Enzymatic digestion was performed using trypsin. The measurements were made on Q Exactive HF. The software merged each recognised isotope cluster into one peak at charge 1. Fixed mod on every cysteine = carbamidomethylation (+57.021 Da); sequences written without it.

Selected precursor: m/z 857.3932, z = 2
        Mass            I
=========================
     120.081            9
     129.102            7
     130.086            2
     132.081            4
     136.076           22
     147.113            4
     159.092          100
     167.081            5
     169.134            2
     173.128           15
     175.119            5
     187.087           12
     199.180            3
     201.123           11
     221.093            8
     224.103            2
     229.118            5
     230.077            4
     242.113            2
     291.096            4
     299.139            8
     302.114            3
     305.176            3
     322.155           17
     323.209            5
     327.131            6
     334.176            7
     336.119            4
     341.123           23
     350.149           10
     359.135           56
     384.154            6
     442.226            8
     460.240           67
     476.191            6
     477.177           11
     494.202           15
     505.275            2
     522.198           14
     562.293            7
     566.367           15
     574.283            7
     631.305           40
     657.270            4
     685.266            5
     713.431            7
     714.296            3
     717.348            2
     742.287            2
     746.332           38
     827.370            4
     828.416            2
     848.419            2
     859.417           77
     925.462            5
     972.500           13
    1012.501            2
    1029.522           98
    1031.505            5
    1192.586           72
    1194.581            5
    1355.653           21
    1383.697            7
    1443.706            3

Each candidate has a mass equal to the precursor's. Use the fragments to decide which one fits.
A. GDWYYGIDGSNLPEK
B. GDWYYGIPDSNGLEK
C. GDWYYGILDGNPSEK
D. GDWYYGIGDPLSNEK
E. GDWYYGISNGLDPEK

C
Matched b and y fragment ions: 10 for A, 10 for B, 14 for C, 10 for D and 10 for E.

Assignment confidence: firm
Assigned peaks: 159.092 -> imm(W), 1029.522 -> y10+, 859.417 -> y8+, 1192.586 -> y11+, 460.240 -> y4+, 359.135 -> b3+, 631.305 -> y6+, 746.332 -> y7+, 341.123 -> b3-H2O+, 136.076 -> imm(Y), 1355.653 -> y12+, 322.155 -> int(WY-CO), 494.202 -> a4+, 522.198 -> b4+, 972.500 -> y9+, 201.123 -> int(LD-CO), 350.149 -> int(WY), 442.226 -> y4-H2O+, 221.093 -> int(YG), 574.283 -> y5+, 334.176 -> int(YGI), 129.102 -> y1-H2O+, 384.154 -> int(YYG), 229.118 -> int(LD), 685.266 -> b5+, 147.113 -> y1+, 657.270 -> a5+, 302.114 -> int(DW), 1012.501 -> y10-NH3+, 130.086 -> y1-NH3+, 742.287 -> b6+